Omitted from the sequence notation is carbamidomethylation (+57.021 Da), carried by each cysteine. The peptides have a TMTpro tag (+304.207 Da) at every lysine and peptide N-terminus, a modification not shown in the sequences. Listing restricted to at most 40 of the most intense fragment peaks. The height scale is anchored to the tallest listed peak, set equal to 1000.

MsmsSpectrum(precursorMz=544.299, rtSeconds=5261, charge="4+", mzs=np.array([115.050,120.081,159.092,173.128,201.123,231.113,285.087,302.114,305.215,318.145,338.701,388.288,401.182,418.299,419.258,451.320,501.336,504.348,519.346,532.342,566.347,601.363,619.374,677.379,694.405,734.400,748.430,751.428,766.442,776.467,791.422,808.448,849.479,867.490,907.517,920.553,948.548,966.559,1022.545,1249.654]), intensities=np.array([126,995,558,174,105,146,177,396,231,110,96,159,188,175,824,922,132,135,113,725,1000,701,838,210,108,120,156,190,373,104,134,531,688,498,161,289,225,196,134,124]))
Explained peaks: 115.050 = int GG, 120.081 = immonium F, 159.092 = immonium W, 173.128 = int IS-CO, 201.123 = int IS, 302.114 = int WD, 305.215 = tag ion, 338.701 = y(3)-H2O++, 401.182 = int VWD, 419.258 = b(1), 451.320 = y(1), 504.348 = a(2), 532.342 = b(2), 566.347 = y(2), 601.363 = b(3)-H2O, 619.374 = b(3), 677.379 = y(3)-NH3, 694.405 = y(3), 734.400 = y(4)-NH3, 748.430 = b(4)-H2O, 751.428 = y(4), 766.442 = b(4), 791.422 = y(5)-NH3, 808.448 = y(5), 849.479 = b(5)-H2O, 867.490 = b(5), 907.517 = y(6), 948.548 = b(6)-H2O, 966.559 = b(6), 1022.545 = y(7), 1249.654 = b(8)-H2O
Top candidate: NISFTVWDVGGQDK
Match confidence: 0.99
Competing matches: n/a
Modifications: only the fixed ones | Calculated monoisotopic mass: 2173.1665 Da | Bonds covered: 13 of 13 | Stretches of unproven order: none

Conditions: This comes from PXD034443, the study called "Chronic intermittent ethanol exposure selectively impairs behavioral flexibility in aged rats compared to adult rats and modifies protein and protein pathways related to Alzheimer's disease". The sample was taken from Rattus norvegicus. Experimental condition: material: hippocampus; time: young adult (8 weeks old at start); tmt mix: ethanol gavage and water gavage rats; fraction: 11. Proteins were proteolysed with trypsin. The measurements were made on Q Exactive HF.